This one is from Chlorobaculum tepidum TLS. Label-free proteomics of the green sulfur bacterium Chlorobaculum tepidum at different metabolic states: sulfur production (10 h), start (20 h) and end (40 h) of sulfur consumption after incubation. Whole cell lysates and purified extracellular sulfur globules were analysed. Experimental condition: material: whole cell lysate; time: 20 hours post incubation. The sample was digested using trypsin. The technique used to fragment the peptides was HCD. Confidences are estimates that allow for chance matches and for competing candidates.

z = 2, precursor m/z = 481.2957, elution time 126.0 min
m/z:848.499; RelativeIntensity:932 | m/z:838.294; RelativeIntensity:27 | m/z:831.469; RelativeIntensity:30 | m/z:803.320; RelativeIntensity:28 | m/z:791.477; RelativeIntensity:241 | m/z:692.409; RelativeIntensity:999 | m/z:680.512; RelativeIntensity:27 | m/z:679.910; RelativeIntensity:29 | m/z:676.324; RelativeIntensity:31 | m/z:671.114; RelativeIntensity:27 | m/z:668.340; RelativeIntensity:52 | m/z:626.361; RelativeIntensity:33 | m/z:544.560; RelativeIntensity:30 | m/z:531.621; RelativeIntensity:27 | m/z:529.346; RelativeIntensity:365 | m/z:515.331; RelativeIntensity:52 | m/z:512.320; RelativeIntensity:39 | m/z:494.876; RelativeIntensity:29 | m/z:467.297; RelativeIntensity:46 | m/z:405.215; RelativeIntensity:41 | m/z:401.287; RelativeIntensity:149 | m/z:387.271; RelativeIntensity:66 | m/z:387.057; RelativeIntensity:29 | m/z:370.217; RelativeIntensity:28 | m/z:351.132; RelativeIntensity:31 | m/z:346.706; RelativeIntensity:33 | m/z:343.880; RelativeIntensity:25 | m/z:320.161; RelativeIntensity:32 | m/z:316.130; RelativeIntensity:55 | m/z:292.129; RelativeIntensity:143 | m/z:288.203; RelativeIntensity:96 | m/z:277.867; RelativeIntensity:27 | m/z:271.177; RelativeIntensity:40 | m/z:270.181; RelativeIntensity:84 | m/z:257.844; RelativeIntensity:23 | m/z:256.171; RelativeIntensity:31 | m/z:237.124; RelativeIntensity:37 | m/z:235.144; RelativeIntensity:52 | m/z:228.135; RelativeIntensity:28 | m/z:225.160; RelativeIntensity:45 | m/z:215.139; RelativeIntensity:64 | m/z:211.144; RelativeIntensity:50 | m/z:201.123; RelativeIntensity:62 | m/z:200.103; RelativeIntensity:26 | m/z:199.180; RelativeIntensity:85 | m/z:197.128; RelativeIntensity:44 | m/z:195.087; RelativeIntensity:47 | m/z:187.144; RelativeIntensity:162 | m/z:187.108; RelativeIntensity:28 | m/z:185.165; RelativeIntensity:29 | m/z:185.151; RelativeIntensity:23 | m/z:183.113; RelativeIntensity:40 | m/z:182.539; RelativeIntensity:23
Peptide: LGVYQLLR
Confidence: secure, 99%
Next best: none
Modifications: none
Calculated monoisotopic mass: 960.5757 Da
Error: +1.2 ppm
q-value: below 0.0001
Protein match: 16S rRNA (cytosine(967)-C(5))-methyltransferase (sun, Q8KES9)
Location: 80-87
Neutral mass: 960.577 Da
Stretches of unproven order: L7-R8
Ion assignments: b3 270.18 | y2-NH3 271.18 | y2 288.20 | int. YQ 292.13 | int. GVY 320.16 | y5++ 346.71 | y3 401.29 | int. YQL 405.22 | y4-NH3 512.32 | y4 529.35 | y5 692.41 | y6 791.48 | y7-NH3 831.47 | y7 848.50